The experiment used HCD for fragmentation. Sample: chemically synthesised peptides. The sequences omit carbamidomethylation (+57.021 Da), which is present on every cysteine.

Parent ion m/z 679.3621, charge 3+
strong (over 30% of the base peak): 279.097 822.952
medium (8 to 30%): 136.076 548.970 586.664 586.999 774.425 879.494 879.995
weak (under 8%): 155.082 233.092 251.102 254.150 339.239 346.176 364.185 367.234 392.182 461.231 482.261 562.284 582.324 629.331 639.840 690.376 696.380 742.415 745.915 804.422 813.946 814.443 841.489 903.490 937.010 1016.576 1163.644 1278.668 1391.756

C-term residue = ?
K, that is, lysine.

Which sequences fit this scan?
#1 YDLPGVIDFIVNKTGQEK (99%)

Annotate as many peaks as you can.
136.076: immonium Y, 155.082: int PG, 251.102: a2, 254.150: int PGV, 279.097: b2, 364.185: a3, 367.234: int LPGV, 392.182: b3, 461.231: y4, 482.261: int PGVID, 548.970: y15+++, 562.284: y5, 582.324: y10++, 586.664: y16+++, 586.999: y16+++ isotope, 629.331: int PGVIDF, 639.840: y11++, 690.376: y6, 696.380: y12++, 745.915: y13++, 774.425: y14++, 804.422: y7, 813.946: y15-H2O++, 814.443: y15-NH3++, 822.952: y15++, 879.494: y16++, 879.995: y16++ isotope, 903.490: y8, 937.010: y17++, 1016.576: y9, 1163.644: y10, 1278.668: y11, 1391.756: y12